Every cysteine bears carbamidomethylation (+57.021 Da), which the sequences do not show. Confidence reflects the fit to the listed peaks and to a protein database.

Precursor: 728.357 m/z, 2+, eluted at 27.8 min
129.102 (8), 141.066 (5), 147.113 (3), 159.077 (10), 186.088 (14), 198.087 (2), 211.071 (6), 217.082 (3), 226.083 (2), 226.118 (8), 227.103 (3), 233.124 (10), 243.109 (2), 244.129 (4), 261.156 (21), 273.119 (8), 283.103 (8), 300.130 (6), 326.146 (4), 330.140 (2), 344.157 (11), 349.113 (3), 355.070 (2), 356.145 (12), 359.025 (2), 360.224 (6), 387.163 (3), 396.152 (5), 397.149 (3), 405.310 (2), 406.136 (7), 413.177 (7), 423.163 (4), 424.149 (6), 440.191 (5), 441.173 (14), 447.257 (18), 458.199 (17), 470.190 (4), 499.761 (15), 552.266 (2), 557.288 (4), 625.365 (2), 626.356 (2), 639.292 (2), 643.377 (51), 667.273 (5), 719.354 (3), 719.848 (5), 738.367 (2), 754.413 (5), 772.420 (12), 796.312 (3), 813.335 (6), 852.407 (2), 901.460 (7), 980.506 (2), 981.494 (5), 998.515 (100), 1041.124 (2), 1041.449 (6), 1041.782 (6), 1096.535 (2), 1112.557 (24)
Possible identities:
#1 ASGQNPEEPVSVNK (99%)
Monoisotopic mass: 1454.7001 Da
Bonds covered: 10 of 13
Protein's organism: Homo sapiens
Neutral mass: 1454.699 Da
Marked peaks: y1-H2O at 129.102, b2-H2O at 141.066, y1 at 147.113, b2 at 159.077, int(GQ) at 186.088, b3-H2O at 198.087, int(PE) at 227.103, int(QN) at 243.109, y2-NH3 at 244.129, y2 at 261.156, int(SGQ) at 273.119, int(GQN) at 300.130, b4-H2O at 326.146, b4 at 344.157, int(PEE) at 356.145, y3 at 360.224, int(SGQN) at 387.163, b5-H2O at 440.191, b5-NH3 at 441.173, y4 at 447.257, b5 at 458.199, int(NPEE) at 470.190, y9 2+ at 499.761, int(PEEPV) at 552.266, y6-H2O at 625.365, y6-NH3 at 626.356, y6 at 643.377, b7-NH3 at 667.273, precursor-H2O 2+ at 719.354, precursor-NH3 2+ at 719.848, y7-H2O at 754.413, y7 at 772.420, b8-NH3 at 796.312, b8 at 813.335, y8 at 901.460, y9-H2O at 980.506, y9-NH3 at 981.494, y9 at 998.515, y10 at 1112.557

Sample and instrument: In terms of species, the sample is from Homo sapiens. Dissociation method: HCD.